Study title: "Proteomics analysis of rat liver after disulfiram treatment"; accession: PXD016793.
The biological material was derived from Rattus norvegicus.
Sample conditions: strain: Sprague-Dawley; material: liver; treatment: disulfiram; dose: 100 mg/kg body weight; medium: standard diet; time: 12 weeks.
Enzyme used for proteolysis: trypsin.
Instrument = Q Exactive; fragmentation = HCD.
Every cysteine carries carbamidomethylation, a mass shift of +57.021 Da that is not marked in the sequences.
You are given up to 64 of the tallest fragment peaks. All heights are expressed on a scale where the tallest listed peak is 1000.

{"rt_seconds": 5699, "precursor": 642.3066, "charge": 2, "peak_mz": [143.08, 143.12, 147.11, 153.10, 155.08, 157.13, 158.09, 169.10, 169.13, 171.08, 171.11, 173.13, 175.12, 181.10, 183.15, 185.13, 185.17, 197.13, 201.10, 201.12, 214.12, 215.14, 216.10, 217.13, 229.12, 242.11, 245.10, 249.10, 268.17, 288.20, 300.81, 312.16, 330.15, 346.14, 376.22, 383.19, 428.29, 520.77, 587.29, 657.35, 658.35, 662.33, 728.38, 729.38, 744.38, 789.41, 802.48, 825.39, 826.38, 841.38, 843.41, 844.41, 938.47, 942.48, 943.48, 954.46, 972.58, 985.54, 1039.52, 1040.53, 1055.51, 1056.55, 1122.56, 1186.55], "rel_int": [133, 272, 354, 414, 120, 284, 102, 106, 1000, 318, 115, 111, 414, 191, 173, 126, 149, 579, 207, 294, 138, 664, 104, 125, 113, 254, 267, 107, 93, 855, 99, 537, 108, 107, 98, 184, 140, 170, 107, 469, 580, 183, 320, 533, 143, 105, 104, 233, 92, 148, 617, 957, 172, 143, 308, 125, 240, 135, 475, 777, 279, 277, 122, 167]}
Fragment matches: 175.12: y1 +R; 288.20: y2 +I; 825.39: y6; 938.47: y7 +L; 1039.52: y8 +T; 1186.55: y9 +M[+15.9949]; 245.10: b2 +PM[+15.9949]; 346.14: b3 +T; 158.09: y1-NH3; 587.29: y4-H2O; 1122.56: y9-CH4SO; 181.10: b2-CH4SO
Candidate: PM[+15.9949]TLGYW[+15.9949]DIR (0.70)